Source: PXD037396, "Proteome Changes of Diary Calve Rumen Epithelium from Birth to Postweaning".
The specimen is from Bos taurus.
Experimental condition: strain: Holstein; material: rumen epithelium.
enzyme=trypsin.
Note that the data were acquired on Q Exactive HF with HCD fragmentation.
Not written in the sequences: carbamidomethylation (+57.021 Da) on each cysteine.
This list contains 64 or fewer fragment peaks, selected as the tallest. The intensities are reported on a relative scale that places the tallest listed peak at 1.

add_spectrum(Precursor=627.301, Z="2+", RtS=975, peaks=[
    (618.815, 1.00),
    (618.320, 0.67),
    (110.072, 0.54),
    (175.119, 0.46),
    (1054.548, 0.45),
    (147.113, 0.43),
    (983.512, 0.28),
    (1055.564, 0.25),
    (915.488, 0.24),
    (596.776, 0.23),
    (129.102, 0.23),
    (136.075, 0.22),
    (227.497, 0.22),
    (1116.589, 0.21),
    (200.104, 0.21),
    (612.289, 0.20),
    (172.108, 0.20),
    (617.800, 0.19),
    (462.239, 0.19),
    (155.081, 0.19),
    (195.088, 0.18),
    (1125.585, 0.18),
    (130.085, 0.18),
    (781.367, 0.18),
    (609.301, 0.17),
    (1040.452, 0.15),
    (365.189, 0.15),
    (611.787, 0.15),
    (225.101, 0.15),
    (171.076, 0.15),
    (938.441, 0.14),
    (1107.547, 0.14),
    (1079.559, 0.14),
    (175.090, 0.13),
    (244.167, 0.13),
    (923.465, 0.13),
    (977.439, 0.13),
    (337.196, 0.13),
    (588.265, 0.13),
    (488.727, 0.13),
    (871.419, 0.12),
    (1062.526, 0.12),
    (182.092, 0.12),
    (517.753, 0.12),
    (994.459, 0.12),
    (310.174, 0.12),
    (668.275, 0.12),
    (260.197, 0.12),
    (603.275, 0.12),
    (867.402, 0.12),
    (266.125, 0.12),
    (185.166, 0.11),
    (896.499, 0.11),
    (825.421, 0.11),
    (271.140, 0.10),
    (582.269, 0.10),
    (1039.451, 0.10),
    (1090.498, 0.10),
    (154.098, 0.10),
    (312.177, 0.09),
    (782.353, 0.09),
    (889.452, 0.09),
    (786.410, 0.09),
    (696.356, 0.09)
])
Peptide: AMQHAEIYYK - almost certain
PTMs: none
Share of listed intensity explained: 22%
Measured neutral mass: 1252.587 Da
Peak assignments: [(110.072, "immonium H"), (129.102, "y1-H2O"), (130.085, "y1-NH3"), (136.075, "immonium Y"), (147.113, "y1"), (175.090, "a2"), (310.174, "y2"), (462.239, "y7²⁺"), (517.753, "y8-NH3²⁺"), (668.275, "b6"), (781.367, "b7"), (786.410, "y6"), (923.465, "y7")]